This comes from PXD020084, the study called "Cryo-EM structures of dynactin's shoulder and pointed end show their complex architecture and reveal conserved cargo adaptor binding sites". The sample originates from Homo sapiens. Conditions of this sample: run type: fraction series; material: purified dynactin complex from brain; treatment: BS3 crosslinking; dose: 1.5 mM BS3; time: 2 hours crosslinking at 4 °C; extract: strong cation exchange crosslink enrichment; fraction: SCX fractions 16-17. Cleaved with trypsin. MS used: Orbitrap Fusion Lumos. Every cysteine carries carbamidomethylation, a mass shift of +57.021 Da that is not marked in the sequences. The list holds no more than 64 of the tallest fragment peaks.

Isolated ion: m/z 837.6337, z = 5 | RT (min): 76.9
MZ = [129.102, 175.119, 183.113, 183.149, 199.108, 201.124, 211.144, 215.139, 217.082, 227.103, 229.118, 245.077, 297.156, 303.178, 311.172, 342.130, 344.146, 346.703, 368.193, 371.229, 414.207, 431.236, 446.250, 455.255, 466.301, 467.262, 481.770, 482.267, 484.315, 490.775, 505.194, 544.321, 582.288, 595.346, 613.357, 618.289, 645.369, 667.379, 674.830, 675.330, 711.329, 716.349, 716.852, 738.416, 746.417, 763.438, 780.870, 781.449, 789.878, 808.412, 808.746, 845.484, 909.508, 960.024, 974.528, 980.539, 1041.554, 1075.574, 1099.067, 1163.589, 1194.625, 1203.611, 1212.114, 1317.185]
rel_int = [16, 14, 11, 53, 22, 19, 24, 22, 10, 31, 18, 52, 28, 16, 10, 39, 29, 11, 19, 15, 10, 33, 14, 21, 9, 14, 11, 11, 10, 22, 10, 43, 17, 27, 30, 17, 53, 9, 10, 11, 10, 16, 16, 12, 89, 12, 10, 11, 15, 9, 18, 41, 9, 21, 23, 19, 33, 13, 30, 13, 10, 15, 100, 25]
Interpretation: EIKIEPAQAVDEVEPLPEDYYTRPVNLTEVTTLQQR (confidence 0.99)
Modifications: none; Mass error: -0.1 ppm; Intensity explained: 89%; Protein: Dynactin subunit 4 (DCTN4, Q9UJW0); Species: Homo sapiens; Order not fixed by the main ion series: E1-K3, P6-A7, V10-E14, P15-L16, Y21-L27
Fragment matches: 175.119 = y1; 303.178 = y2; 431.236 = y3; 544.321 = y4; 645.369 = y5; 746.417 = y6; 845.484 = y7; 974.528 = y8; 1075.574 = y9; 960.024 = y16^2; 1041.554 = y17^2; 1099.067 = y18^2; 1163.589 = y19^2; 1212.114 = y20^2; 808.412 = y20^3; 1317.185 = y22^2; 371.229 = b3; 484.315 = b4; 613.357 = b5; 781.449 = b7; 909.508 = b8; 455.255 = b8^2; 980.539 = b9; 490.775 = b9^2; 414.207 = y3-NH3; 1203.611 = y20-NH3^2; 466.301 = b4-H2O; 595.346 = b5-H2O; 346.703 = b6-H2O^2; 763.438 = b7-H2O; 446.250 = b8-H2O^2; 481.770 = b9-H2O^2; 215.139 = a2; 183.113 = VT-H2O internal; 183.149 = PL-CO internal; 199.108 = EP-CO internal; 201.124 = VT internal; 211.144 = PL internal; 217.082 = DE-CO internal; 227.103 = EP internal; 229.118 = EV internal; 245.077 = DE internal; 297.156 = PAQ internal; 311.172 = PVN internal; 342.130 = PED internal; 344.146 = VDE internal; 368.193 = PAQA internal; 467.262 = PAQAV internal; 505.194 = PEDY internal; 582.288 = PAQAVD internal; 482.267 = b9-H2O^2 iso1; 808.746 = y20^3 iso1